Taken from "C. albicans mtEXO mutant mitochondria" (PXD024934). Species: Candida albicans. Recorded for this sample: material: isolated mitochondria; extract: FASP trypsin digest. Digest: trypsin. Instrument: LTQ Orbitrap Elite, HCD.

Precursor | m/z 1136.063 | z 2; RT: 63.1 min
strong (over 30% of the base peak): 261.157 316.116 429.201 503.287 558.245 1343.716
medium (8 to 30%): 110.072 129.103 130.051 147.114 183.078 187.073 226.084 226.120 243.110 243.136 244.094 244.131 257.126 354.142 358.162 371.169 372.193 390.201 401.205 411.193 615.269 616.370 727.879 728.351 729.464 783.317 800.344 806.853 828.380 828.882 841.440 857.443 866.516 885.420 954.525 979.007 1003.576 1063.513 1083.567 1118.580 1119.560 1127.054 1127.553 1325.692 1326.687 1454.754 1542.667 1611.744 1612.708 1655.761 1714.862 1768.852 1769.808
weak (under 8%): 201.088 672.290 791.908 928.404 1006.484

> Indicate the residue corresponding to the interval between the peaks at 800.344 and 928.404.
Difference 128.060, in line with glutamine (Q) (residue mass 128.059).

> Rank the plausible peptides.
(+42.01)-SADLENQQPQDHHLIIENK - 99%

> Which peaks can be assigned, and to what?
- 110.072: imm. H
- 129.103: y1-H2O
- 130.051: b1
- 147.114: y1
- 183.078: b2-H2O
- 187.073: internal-AD
- 201.088: b2
- 226.084: internal-EN-H2O
- 226.120: internal-QP
- 243.110: internal-NQ
- 243.136: internal-LE
- 244.094: internal-EN
- 244.131: y2-NH3
- 257.126: internal-QQ
- 261.157: y2
- 316.116: b3
- 358.162: internal-DLE
- 371.169: internal-NQQ
- 372.193: y3-H2O
- 390.201: y3
- 401.205: a4
- 411.193: b4-H2O
- 429.201: b4
- 503.287: y4
- 558.245: b5
- 615.269: internal-PQDHH
- 616.370: y5
- 672.290: b6
- 727.879: y12-NH3^2+
- 728.351: internal-PQDHHL
- 783.317: b7-NH3
- 791.908: y13-NH3^2+
- 800.344: b7
- 828.380: b14^2+
- 828.882: b14^2+ isotope
- 857.443: y14^2+
- 866.516: y7
- 928.404: b8
- 1003.576: y8
- 1127.054: precursor-H2O^2+
- 1127.553: precursor-NH3^2+
- 1326.687: y11-NH3
- 1343.716: y11
- 1454.754: y12-NH3
- 1542.667: b13
- 1655.761: b14
- 1768.852: b15

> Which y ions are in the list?
y1, y2, y3, y4, y5, y7, y8, y11 and y14.

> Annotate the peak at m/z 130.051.
The ion b1 gives the peak at m/z 130.051; it corresponds to the first residue (S), charge 1+.

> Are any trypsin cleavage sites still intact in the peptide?
There are none.